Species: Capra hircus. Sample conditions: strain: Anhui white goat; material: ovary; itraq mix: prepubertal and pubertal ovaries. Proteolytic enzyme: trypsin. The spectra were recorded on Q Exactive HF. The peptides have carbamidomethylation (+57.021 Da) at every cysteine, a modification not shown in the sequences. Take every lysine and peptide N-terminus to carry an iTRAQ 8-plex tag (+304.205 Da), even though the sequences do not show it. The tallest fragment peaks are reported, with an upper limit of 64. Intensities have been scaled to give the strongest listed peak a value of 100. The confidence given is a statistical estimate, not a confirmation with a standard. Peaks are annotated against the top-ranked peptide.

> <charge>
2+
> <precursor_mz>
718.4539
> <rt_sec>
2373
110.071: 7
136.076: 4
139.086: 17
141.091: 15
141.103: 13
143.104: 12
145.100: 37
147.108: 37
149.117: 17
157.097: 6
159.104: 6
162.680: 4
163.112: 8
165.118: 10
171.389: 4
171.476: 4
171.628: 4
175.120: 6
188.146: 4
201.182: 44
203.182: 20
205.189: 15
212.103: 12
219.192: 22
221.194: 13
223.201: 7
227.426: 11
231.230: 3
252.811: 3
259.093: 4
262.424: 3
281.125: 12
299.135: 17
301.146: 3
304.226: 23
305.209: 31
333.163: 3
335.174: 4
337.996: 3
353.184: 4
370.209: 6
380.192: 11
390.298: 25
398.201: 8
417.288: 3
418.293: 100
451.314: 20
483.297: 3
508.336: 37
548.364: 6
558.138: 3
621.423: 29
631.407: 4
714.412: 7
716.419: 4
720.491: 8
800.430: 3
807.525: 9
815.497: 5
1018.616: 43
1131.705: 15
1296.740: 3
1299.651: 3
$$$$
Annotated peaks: 451.314 (y1), 508.336 (y2), 621.423 (y3), 720.491 (y4), 807.525 (y5), 1018.616 (y7), 418.293 (b1), 716.419 (b4), 815.497 (b5), 390.298 (a1), 281.125 (internal-PNS-H2O), 299.135 (internal-PNS), 398.201 (internal-PNSV), 305.209 (cleaved tag)
Best candidate: LPNSVLGK
Confidence: high, 99%
Next best: none
Elemental formula: C51[13C]14H114N16[15N]2O17
Calculated mass: 1434.9020 Da
Intensity explained: 42%
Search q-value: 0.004
Neutral mass: 1434.893 Da
Order taken from the database: P2-N3